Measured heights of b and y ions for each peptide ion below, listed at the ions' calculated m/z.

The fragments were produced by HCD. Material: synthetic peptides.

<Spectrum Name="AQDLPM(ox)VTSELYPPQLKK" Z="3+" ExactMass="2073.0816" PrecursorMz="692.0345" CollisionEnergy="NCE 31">
<mz_array>147.113 200.103 275.208 315.130 355.732 388.292 428.214 437.263 516.350 613.403 672.302 710.456 823.945 872.418 873.519 880.487 938.000 986.603 1088.493 1115.646 1201.577 1202.678 1303.726 1402.794</mz_array>
<intensity_array>5.0 39.0 4.0 60.0 15.0 4.0 7.0 5.0 1.0 13.0 1.0 100.0 73.0 3.0 25.0 9.0 17.0 9.0 4.0 5.0 1.0 11.0 11.0 6.0</intensity_array>
<ion>"y1" "b2" "y2" "b3" "y6²⁺" "y3" "b4" "y7²⁺" "y4" "y5" "b6" "y6" "y14²⁺" "b8" "y7" "y15²⁺" "y16²⁺" "y8" "b10" "y9" "b11" "y10" "y11" "y12"</ion>
</Spectrum>

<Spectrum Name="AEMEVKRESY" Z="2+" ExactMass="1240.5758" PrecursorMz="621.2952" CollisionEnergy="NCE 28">
<mz_array>201.087 332.127 461.170 521.255 530.758 554.257 585.777 682.352 781.420 910.463 1041.503</mz_array>
<intensity_array>41.7 8.3 16.7 100.0 16.7 16.7 25.0 33.3 25.0 25.0 25.0</intensity_array>
<ion>"b2" "b3" "b4" "y8²⁺" "b9²⁺" "y4" "y9²⁺" "y5" "y6" "y7" "y8"</ion>
</Spectrum>

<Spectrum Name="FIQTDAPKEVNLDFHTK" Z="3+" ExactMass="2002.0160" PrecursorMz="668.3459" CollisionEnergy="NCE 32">
<mz_array>147.113 248.160 261.160 266.648 324.161 380.703 385.219 389.218 437.725 487.259 490.266 532.288 551.780 605.293 615.828 622.320 647.315 664.354 676.330 699.872 757.386 760.399 807.910 871.939 874.442 928.481 973.510 1030.520 1102.553 1230.648 1327.700 1398.738 1513.765</mz_array>
<intensity_array>9.6 47.0 81.9 1.2 2.4 4.8 44.6 26.5 3.6 3.6 3.6 79.5 2.4 4.8 13.3 2.4 44.6 100.0 2.4 49.4 34.9 25.3 91.6 85.5 41.0 10.8 28.9 3.6 27.7 12.0 28.9 3.6 2.4</intensity_array>
<ion>"y1" "y2" "b2" "y4²⁺" "y5²⁺" "y6²⁺" "y3" "b3" "y7²⁺" "y8²⁺" "b4" "y4" "y9²⁺" "b5" "y10²⁺" "b11²⁺" "y5" "y11²⁺" "b6" "y12²⁺" "y13²⁺" "y6" "y14²⁺" "y15²⁺" "y7" "y16²⁺" "y8" "b9" "y9" "y10" "y11" "y12" "y13"</ion>
</Spectrum>

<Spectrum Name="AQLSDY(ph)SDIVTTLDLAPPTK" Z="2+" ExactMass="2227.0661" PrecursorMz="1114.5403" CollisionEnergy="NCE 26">
<mz_array>200.103 313.187 345.213 400.219 442.266 513.303 626.387 741.414 758.276 854.498 955.546 958.450 960.335 1014.992 1056.594 1073.419 1155.662 1172.487 1268.746 1383.773 1470.805 1786.815 1828.862 1915.894</mz_array>
<intensity_array>24.0 11.0 3.0 2.0 100.0 16.0 2.0 14.0 7.0 6.0 16.0 2.0 11.0 8.0 49.0 16.0 43.0 12.0 9.0 8.0 14.0 2.0 3.0 5.0</intensity_array>
<ion>"b2" "b3" "y3" "b4" "y4" "y5" "y6" "y7" "b6" "y8" "y9" "y17²⁺" "b8" "y18²⁺" "y10" "b9" "y11" "b10" "y12" "y13" "y14" "b16" "y16" "y17"</ion>
</Spectrum>

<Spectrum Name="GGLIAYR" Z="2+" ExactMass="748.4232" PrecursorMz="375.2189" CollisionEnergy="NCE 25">
<mz_array>115.050 175.119 228.134 261.655 318.197 338.182 341.218 409.219 522.303 635.388</mz_array>
<intensity_array>2.0 14.0 31.0 6.0 2.0 15.0 2.0 100.0 80.0 5.0</intensity_array>
<ion>"b2" "y1" "b3" "y4²⁺" "y5²⁺" "y2" "b4" "y3" "y4" "y5"</ion>
</Spectrum>

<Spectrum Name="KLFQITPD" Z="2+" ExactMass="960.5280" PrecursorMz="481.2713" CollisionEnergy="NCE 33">
<mz_array>231.098 242.186 332.145 366.226 517.313 630.397 731.445</mz_array>
<intensity_array>100.0 1.0 9.0 3.0 5.0 7.0 8.0</intensity_array>
<ion>"y2" "b2" "y3" "b6²⁺" "b4" "b5" "b6"</ion>
</Spectrum>

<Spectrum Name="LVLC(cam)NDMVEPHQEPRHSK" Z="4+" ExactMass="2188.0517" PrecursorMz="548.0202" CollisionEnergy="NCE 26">
<mz_array>147.113 213.160 312.682 326.244 372.528 441.233 448.565 492.246 509.762 530.588 558.289 568.602 600.317 621.946 622.810 624.358 659.640 672.344 692.663 715.344 737.865 753.400 795.378 846.385 852.400 881.459 932.415 945.453 1115.570</mz_array>
<intensity_array>2.0 57.6 17.2 6.1 15.1 3.0 2.0 5.1 9.1 3.0 80.8 8.1 2.0 70.7 31.3 7.1 100.0 43.4 8.1 11.1 23.2 3.0 27.3 5.1 81.8 4.0 23.2 2.0 4.0</intensity_array>
<ion>"y1" "b2" "y5²⁺" "b3" "y9³⁺" "y7²⁺" "y11³⁺" "y12³⁺" "y8²⁺" "y13³⁺" "y9²⁺" "y14³⁺" "b5" "y15³⁺" "y10²⁺" "y5" "y16³⁺" "y11²⁺" "y17³⁺" "b6" "y12²⁺" "y6" "y13²⁺" "b7" "y14²⁺" "y7" "y15²⁺" "b8" "y9"</ion>
</Spectrum>

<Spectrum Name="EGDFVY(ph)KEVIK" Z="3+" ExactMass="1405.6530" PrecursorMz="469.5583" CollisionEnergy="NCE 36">
<mz_array>147.113 187.071 260.197 308.705 359.265 430.220 479.754 488.308 553.288 616.403 639.312 859.432 919.360 958.501</mz_array>
<intensity_array>100.0 1.0 43.0 1.0 14.0 70.0 63.0 23.0 20.0 21.0 5.0 52.0 3.0 12.0</intensity_array>
<ion>"y1" "b2" "y2" "y5²⁺" "y3" "y6²⁺" "y7²⁺" "y4" "y8²⁺" "y5" "y10²⁺" "y6" "b7" "y7"</ion>
</Spectrum>

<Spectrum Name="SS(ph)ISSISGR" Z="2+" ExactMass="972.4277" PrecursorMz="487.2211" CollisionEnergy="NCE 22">
<mz_array>175.119 232.140 255.038 303.664 319.172 360.206 368.122 432.257 455.154 519.289 606.321 719.405</mz_array>
<intensity_array>2.0 5.0 9.0 1.0 23.0 2.0 2.0 16.0 2.0 32.0 100.0 12.0</intensity_array>
<ion>"y1" "y2" "b2" "y6²⁺" "y3" "y7²⁺" "b3" "y4" "b4" "y5" "y6" "y7"</ion>
</Spectrum>

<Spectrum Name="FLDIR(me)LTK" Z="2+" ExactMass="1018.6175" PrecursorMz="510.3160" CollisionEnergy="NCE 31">
<mz_array>147.113 248.160 261.160 322.726 361.245 376.187 380.240 436.782 531.361 644.445 659.388 759.472 772.472 872.556</mz_array>
<intensity_array>8.0 4.0 13.0 7.0 2.0 9.0 6.0 19.0 7.0 29.0 3.0 100.0 3.0 21.0</intensity_array>
<ion>"y1" "y2" "b2" "y5²⁺" "y3" "b3" "y6²⁺" "y7²⁺" "y4" "y5" "b5" "y6" "b6" "y7"</ion>
</Spectrum>

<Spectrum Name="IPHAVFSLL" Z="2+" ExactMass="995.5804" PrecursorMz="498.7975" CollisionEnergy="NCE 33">
<mz_array>132.102 211.144 245.186 348.203 419.240 518.309 665.377 752.409 865.493</mz_array>
<intensity_array>100.0 4.0 31.0 14.0 26.0 35.0 18.0 53.0 11.0</intensity_array>
<ion>"y1" "b2" "y2" "b3" "b4" "b5" "b6" "b7" "b8"</ion>
</Spectrum>

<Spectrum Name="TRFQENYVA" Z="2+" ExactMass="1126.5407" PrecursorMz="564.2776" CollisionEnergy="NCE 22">
<mz_array>189.123 258.156 352.187 388.688 470.220 519.754 533.283 662.326 776.369 939.432 1038.500</mz_array>
<intensity_array>21.0 2.0 2.0 10.0 100.0 38.0 4.0 5.0 20.0 91.0 3.0</intensity_array>
<ion>"y2" "b2" "y3" "b6²⁺" "b7²⁺" "b8²⁺" "b4" "b5" "b6" "b7" "b8"</ion>
</Spectrum>